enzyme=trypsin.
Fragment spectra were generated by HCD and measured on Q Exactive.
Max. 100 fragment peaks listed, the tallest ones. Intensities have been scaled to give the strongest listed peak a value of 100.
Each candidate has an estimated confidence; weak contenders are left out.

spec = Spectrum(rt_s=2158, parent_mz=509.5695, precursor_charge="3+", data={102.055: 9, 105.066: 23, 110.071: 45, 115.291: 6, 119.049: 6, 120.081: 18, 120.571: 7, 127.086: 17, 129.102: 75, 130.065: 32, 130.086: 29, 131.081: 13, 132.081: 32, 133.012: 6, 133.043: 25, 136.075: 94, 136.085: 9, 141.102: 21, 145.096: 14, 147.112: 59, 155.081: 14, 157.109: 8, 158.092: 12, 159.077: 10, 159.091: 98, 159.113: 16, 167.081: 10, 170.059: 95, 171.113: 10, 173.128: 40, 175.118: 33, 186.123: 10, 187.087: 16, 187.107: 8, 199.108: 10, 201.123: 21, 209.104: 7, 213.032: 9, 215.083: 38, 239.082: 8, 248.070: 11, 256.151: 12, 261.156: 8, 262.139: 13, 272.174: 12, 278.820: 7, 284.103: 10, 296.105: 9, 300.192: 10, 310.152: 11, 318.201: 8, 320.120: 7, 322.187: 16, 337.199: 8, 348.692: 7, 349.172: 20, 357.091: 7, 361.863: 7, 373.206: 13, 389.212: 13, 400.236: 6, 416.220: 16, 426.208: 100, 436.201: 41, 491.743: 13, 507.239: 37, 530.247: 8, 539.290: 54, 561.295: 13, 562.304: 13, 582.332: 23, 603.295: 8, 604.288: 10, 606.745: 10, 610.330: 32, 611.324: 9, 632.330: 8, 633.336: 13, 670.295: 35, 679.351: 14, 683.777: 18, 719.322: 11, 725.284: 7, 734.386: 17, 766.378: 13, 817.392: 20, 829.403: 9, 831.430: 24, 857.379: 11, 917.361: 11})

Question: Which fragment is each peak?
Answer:
| m/z | ion |
|---|---|
| 147.112 | y1 |
| 262.139 | y2 |
| 349.172 | y3 |
| 436.201 | y4 |
| 507.239 | y5 |
| 670.295 | y6 |
| 917.361 | y8 |
| 426.208 | b4 |
| 539.290 | b5 |
| 610.330 | b6 |
| 129.102 | y1-H2O |
| 130.086 | y1-NH3 |
| 679.351 | b7-H2O |
| 582.332 | a6 |
| 133.043 | C(cam) immonium |
| 136.075 | Y immonium |

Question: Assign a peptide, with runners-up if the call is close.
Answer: RPGDIASC[Carbamidomethyl]YASSDK (prob. 99%)
Apparently also in the isolation window: WPTAATGAGGK (2+, m/z 508.76): y3 261.156, y5 389.212, y7 561.295, y8 632.330